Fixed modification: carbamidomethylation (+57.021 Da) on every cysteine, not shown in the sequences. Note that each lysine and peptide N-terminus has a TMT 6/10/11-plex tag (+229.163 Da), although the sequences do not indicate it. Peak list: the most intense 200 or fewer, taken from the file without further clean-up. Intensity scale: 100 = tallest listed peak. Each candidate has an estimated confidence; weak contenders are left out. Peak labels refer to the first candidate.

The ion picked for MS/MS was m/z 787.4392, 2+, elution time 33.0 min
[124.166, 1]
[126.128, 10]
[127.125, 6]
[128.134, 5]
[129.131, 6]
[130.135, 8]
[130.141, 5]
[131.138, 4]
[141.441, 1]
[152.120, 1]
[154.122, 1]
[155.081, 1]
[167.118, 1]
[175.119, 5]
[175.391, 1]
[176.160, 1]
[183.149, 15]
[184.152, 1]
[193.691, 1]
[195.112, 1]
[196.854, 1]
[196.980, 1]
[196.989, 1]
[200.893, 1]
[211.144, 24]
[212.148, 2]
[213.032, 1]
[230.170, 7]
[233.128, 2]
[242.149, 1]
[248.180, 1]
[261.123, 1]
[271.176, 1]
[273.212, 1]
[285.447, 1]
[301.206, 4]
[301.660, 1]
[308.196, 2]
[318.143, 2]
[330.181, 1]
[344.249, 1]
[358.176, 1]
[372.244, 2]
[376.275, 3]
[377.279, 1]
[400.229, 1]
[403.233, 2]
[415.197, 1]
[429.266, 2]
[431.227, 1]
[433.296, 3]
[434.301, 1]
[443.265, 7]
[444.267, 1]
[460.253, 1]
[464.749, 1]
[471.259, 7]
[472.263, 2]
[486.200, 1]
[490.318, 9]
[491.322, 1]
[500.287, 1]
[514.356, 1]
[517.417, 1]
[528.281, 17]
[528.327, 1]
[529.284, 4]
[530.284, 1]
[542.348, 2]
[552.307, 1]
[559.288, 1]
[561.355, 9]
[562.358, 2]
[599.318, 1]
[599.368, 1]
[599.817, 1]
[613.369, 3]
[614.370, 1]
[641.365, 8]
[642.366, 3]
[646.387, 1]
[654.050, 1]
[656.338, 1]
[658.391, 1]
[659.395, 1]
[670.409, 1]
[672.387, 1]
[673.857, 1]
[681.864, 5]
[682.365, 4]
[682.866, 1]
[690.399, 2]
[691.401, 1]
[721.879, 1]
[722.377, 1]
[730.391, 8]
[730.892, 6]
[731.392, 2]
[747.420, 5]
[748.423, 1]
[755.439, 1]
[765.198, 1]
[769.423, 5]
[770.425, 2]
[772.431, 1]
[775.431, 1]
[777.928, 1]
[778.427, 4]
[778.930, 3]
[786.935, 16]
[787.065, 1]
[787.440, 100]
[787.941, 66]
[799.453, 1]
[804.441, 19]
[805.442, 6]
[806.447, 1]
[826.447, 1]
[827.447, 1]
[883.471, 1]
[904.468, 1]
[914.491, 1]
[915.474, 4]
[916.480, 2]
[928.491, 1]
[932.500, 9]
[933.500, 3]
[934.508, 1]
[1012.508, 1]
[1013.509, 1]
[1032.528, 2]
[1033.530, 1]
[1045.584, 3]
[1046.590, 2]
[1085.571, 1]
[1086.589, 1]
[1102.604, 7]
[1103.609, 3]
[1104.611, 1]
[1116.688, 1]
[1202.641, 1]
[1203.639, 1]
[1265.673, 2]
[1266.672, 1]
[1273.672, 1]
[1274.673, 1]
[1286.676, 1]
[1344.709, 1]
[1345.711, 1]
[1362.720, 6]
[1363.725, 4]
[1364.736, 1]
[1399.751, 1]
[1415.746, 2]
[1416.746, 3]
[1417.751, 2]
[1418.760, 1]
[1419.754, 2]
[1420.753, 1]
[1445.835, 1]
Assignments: 175.119 (y1), 646.387 (y6), 775.431 (y7), 904.468 (y8), 1032.528 (y10), 1202.641 (y12), 1273.672 (y13), 301.206 (b1), 372.244 (b2), 429.266 (b3), 542.348 (b4), 599.368 (b5), 670.409 (b6), 799.453 (b7), 928.491 (b8), 1286.676 (b12), 1399.751 (b13), 271.176 (y2-NH3), 273.212 (a1), 344.249 (a2), 514.356 (a4), 778.427 (p-H2O²⁺), 787.440 (p²⁺), 230.170 (intact tag), 126.128 (tag reporter), 127.125 (tag reporter), 128.134 (tag reporter), 129.131 (tag reporter), 130.135 (tag reporter), 130.141 (tag reporter), 131.138 (tag reporter), 778.930 (p-H2O²⁺+i), 787.941 (p²⁺+i), 1033.530 (y10+i), 1203.639 (y12+i), 1274.673 (y13+i)
Possible sequences:
- AAGLGAEESSLALR, 90%
Modifications: only the fixed ones; Error: -2.3 ppm; Matched intensity: 45%; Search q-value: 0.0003; Observed mass: 1572.864 Da; Order not fixed by the main ion series: S9-A12

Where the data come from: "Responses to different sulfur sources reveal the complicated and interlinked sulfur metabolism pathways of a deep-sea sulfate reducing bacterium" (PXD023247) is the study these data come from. Sample organism: Oceanidesulfovibrio marinus. Sample details: run type: fraction series; strain: CS1; material: cells. The digest was prepared with trypsin. Mass spectrometer Q Exactive Plus, fragmentation HCD.